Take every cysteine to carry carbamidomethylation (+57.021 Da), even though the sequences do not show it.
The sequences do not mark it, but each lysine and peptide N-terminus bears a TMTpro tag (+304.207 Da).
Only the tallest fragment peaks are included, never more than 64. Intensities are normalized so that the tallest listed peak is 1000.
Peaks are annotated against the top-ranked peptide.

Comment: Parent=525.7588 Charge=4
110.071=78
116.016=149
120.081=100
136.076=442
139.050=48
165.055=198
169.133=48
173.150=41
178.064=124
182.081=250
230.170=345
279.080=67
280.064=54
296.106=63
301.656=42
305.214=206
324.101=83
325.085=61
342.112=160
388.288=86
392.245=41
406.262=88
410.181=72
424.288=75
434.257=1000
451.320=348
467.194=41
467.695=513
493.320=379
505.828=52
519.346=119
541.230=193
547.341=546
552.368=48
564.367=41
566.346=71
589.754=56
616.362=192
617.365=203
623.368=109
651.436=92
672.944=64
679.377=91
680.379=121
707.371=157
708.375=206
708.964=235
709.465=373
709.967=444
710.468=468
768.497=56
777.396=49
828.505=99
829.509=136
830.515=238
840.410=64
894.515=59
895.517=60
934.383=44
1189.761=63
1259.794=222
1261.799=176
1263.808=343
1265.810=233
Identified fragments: 451.320 (y1), 566.346 (y2), 623.368 (y3), 301.656 (b2++), 410.181 (b4++), 934.383 (b5), 467.695 (b5++), 541.230 (b6++), 589.754 (b7++), 110.071 (Imm-H), 120.081 (Imm-F), 305.214 (cleaved tag)
Likeliest peptide: CHGCDFPVEAGDK
Probability: 90%
Monoisotopic mass: 2099.0061 Da
Intensity explained: 17%
Bonds covered: 8 of 12
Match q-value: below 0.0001
Taxon: Homo sapiens
Observed mass: 2099.006 Da

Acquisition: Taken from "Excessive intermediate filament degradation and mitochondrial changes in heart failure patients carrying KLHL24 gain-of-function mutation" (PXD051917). The sample was prepared from Homo sapiens. enzyme=trypsin. Fragmentation by HCD; spectra measured on Orbitrap Exploris 480.